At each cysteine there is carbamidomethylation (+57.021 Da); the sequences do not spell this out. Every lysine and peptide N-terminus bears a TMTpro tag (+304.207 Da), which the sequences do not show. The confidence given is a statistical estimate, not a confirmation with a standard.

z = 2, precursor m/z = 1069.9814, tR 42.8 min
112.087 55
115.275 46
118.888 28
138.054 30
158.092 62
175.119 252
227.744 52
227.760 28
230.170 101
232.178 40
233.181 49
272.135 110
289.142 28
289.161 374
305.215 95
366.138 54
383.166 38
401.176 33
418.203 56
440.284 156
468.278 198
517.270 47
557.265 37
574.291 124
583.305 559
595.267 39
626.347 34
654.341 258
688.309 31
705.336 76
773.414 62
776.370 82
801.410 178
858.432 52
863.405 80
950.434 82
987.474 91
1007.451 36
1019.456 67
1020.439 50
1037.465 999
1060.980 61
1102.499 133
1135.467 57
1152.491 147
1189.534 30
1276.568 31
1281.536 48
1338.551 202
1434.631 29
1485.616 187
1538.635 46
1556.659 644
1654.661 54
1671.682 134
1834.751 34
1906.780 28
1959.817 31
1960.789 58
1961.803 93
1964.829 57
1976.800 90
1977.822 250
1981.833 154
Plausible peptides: {"YDAFGEDSSSAMGVENR": "secure, 99%"}
Elemental formula: C83[13C]7H136N22[15N]2O34S
From protein: Nucleolar protein 58 (NOP58, Q9Y2X3)
Taxon: Homo sapiens
Order not fixed by the main ion series: none
Peak annotations: 175.119 y1, 289.161 y2, 418.203 y3, 517.270 y4, 574.291 y5, 705.336 y6, 776.370 y7, 863.405 y8, 950.434 y9, 1037.465 y10, 1152.491 y11, 1281.536 y12, 1338.551 y13, 1485.616 y14, 1556.659 y15, 1671.682 y16, 468.278 b1, 583.305 b2, 654.341 b3, 801.410 b4, 858.432 b5, 987.474 b6, 1102.499 b7, 1189.534 b8, 1276.568 b9, 1434.631 b11, 1964.829 b16, 158.092 y1-NH3, 272.135 y2-NH3, 401.176 y3-NH3, 557.265 y5-NH3, 688.309 y6-NH3, 1019.456 y10-H2O, 1020.439 y10-NH3, 1135.467 y11-NH3, 1538.635 y15-H2O, 1654.661 y16-NH3, 440.284 a1, 626.347 a3, 773.414 a4, 1060.980 precursor-H2O²⁺, 112.087 immonium R-NH3, 305.215 tag ion

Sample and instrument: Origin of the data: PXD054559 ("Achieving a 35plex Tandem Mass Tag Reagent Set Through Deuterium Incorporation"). Species sampled: Homo sapiens. Sample details: material: cells. The protein sample was treated with trypsin for digestion. Which fragmentation method? HCD.